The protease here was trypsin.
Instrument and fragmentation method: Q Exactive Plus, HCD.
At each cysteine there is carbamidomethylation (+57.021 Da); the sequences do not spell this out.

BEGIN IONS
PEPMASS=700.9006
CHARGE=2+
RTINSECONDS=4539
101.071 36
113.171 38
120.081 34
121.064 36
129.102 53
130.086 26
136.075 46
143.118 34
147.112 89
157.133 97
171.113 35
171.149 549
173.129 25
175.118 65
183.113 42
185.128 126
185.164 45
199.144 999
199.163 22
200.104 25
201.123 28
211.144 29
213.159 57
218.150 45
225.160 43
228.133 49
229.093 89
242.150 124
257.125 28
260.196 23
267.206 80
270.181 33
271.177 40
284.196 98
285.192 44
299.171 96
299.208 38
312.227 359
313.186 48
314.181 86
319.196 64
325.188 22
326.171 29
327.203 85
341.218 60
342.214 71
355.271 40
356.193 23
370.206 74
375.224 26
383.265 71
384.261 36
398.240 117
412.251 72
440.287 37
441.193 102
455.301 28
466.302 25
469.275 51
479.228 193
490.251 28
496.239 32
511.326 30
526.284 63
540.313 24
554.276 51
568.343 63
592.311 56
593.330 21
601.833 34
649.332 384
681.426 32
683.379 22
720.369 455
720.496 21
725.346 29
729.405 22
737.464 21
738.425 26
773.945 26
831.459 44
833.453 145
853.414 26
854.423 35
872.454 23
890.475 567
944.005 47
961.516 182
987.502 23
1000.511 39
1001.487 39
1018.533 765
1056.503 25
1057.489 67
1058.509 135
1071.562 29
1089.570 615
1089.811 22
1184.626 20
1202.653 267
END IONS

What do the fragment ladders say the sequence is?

In neutral form, the 2+ precursor at m/z 700.9006 has a mass of 1399.787 Da.

We read the y series from the C-terminus, starting from water plus a proton (19.018):
y1 147.112: +128.094 = K
y2 218.150: +71.038 = A
y3 319.196: +101.046 = T
y4 479.228: +160.032 = C(+57.02)
y5 592.311: +113.083 = L/I
y6 649.332: +57.021 = G
y7 720.369: +71.037 = A
y8 833.453: +113.084 = L/I
y9 890.475: +57.022 = G
y10 961.516: +71.041 = A
y11 1018.533: +57.017 = G
y12 1089.570: +71.037 = A
y13 1202.653: +113.083 = L/I
Last y ion to MH+: 198.14 = tentatively V + V

Starting from a proton (1.007), the b series reads from the N-terminus:
b2 199.144: +198.137 = tentatively V + V
b3 312.227: +113.083 = L/I
b4 383.265: +71.038 = A
b5 440.287: +57.022 = G
b6 511.326: +71.039 = A
b7 568.343: +57.017 = G
b8 681.426: +113.083 = L/I

Combined: <gap 198.137>LAGAGLAGLCTAK. These steps give only the mass of each gap. I and L are not distinguished.

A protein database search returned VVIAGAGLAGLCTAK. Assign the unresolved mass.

198.137 Da is VV, whose residues add up to 198.137.
The whole peptide comes to 1399.786 Da, against 1399.787 measured.

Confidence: very strong, 99%
Annotation: 147.112 y1; 218.150 y2; 319.196 y3; 479.228 y4; 592.311 y5; 649.332 y6; 720.369 y7; 833.453 y8; 890.475 y9; 961.516 y10; 1018.533 y11; 1089.570 y12; 1202.653 y13; 601.833 y13²⁺; 199.144 b2; 312.227 b3; 383.265 b4; 440.287 b5; 511.326 b6; 568.343 b7; 681.426 b8; 129.102 y1-H2O; 130.086 y1-NH3; 201.123 y2-NH3; 1071.562 y12-H2O; 171.149 a2; 355.271 a4; 143.118 int. GL-CO; 157.133 int. IA-CO; 171.113 int. GL; 185.128 int. IA; 185.164 int. VI-CO; 200.104 int. AGA; 213.159 int. VI; 242.150 int. IAG; 257.125 int. AGAG; 284.196 int. VIA; 299.171 int. GAGL; 313.186 int. IAGA; 341.218 int. VIAG